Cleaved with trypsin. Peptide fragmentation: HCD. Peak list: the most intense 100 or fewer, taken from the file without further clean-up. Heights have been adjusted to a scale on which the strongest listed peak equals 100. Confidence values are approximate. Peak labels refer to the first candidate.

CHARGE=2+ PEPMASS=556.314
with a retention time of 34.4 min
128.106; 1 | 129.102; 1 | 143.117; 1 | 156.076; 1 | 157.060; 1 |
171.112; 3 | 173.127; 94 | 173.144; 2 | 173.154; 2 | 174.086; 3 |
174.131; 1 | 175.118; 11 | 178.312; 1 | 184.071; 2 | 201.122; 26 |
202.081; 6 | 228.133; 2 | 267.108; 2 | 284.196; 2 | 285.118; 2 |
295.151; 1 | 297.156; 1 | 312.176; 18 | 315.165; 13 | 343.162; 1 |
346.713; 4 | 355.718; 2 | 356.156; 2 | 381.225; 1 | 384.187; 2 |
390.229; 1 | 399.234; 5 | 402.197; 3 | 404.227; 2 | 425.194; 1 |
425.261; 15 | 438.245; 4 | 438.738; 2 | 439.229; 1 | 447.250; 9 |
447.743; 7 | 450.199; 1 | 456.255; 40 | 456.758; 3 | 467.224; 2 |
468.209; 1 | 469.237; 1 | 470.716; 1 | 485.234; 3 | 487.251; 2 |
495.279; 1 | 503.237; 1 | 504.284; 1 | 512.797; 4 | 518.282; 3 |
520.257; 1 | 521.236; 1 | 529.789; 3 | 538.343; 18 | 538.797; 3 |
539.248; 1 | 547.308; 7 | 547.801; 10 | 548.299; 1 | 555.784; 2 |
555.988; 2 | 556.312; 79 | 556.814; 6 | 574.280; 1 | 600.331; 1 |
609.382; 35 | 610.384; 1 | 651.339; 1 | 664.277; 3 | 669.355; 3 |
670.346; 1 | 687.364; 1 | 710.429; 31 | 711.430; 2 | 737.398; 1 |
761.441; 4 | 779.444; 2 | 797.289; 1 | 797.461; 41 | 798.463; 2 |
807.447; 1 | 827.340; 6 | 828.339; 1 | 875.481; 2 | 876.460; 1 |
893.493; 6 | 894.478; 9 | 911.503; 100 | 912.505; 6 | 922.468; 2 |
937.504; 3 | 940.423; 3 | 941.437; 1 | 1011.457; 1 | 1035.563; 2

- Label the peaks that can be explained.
  175.118 is y1 +R | 312.176 is y2 +H | 425.261 is y3 +I | 538.343 is y4 +L | 609.382 is y5 +A | 710.429 is y6 +T | 355.718 is y6^2+ | 797.461 is y7 +S | 399.234 is y7^2+ | 911.503 is y8 +N | 456.255 is y8^2+ | 512.797 is y9^2+ +I | 201.122 is b2 +SI | 315.165 is b3 +N | 402.197 is b4 +S | 574.280 is b6 +TA | 687.364 is b7 +L | 937.504 is b9 +IH | 295.151 is y2-17 | 346.713 is y6-18^2+ | 779.444 is y7-18 | 390.229 is y7-18^2+ | 893.493 is y8-18 | 894.478 is y8-17 | 447.250 is y8-18^2+ | 447.743 is y8-17^2+ | 504.284 is y9-17^2+ | 297.156 is b3-18 | 384.187 is b4-18 | 485.234 is b5-18 | 669.355 is b7-18 | 173.127 is a2 | 547.308 is p-18^2+ | 547.801 is p-17^2+ | 556.312 is p^2+ | 174.086 is int NS-28 | 184.071 is int NS-18 | 202.081 is int NS | 228.133 is int IN | 456.758 is y8^2+ 13C | 548.299 is p-17^2+ 13C | 556.814 is p^2+ 13C | 610.384 is y5 13C | 711.430 is y6 13C | 798.463 is y7 13C | 912.505 is y8 13C

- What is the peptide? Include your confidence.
  - SINSTALIHR (confident)